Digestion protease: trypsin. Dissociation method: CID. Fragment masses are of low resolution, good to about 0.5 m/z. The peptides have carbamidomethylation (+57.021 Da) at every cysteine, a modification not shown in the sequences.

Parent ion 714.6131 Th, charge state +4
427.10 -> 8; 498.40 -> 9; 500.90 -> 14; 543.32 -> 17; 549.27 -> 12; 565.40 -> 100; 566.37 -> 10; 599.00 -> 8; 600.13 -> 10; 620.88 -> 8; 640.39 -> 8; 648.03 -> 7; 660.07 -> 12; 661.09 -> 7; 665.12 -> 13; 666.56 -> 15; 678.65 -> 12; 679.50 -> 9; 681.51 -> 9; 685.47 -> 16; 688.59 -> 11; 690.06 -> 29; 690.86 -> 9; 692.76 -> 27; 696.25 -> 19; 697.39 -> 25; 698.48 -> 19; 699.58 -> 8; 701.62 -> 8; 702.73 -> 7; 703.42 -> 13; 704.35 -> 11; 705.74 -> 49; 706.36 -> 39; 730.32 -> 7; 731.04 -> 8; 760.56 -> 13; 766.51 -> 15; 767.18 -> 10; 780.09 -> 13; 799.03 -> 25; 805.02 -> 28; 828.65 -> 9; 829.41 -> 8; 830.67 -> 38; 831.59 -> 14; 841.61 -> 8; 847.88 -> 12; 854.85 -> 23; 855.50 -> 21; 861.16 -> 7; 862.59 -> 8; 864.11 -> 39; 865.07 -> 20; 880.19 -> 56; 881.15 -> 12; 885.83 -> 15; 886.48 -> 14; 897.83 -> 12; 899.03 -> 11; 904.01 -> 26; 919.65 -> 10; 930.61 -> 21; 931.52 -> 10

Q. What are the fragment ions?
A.
565.40 → y10^2
780.09 → y14^2
830.67 → y15^2 +T
880.19 → y16^2 +V
930.61 → y17^2 +T
549.27 → b10^2
599.00 → b11^2 +V
864.11 → b16^2

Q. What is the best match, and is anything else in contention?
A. VTDKDGNEHTVTVSKDEGVRPTTLEK
Estimated probability: 0.99

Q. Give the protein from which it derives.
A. 3-ketoacyl-CoA thiolase B, peroxisomal (A0A8W8MCJ4), residues 232 to 257 (shared; other genes: 1).

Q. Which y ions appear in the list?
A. y10, y14, y15, y16 and y17.

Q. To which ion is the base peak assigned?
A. Ion: y10^2. m/z: 565.40. Corresponds to the last 10 residues (EGVRPTTLEK), charge 2+.